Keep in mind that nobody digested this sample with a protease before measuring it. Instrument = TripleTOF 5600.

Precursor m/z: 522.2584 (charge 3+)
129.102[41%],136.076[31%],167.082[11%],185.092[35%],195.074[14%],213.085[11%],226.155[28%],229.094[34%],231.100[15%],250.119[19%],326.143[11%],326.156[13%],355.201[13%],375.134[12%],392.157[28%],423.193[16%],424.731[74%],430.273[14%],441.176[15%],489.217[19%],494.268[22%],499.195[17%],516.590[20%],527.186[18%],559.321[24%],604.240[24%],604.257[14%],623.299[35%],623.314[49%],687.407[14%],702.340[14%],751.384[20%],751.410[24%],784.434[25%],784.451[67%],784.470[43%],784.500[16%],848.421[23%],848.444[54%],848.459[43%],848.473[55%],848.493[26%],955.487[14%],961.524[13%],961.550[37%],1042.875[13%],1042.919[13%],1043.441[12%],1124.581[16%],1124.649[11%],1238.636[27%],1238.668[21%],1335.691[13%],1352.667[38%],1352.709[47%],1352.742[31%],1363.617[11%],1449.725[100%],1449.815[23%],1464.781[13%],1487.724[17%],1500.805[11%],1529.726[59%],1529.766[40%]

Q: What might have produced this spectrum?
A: DPNNYLPKESM[Oxidation]LK - 99%

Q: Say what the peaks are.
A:
129.102: y1-H2O
136.076: immonium Y
185.092: a2
195.074: b2-H2O
213.085: b2
326.143: int. PNN
355.201: int. PKE
392.157: int. NNY
424.731: y7²⁺
430.273: y4-CH4SO
441.176: b4
489.217: int. PNNY
494.268: y4
516.590: precursor-NH3³⁺
604.240: b5
623.314: y5
687.407: y6-CH4SO
751.410: y6
784.451: y7-CH4SO
848.459: y7
961.550: y8
1124.581: y9
1238.636: y10
1335.691: y11-NH3
1352.667: y11
1449.725: y12

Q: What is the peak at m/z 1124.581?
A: Ion: y9. m/z: 1124.581. Corresponds to the last 9 residues (YLPKESMLK), charge 1+.

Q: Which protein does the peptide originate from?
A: Apolipoprotein B-100 (APOB, P04114), residues 662 to 674.

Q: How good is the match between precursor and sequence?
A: Theoretical m/z 522.2607; mass error -4.4 ppm.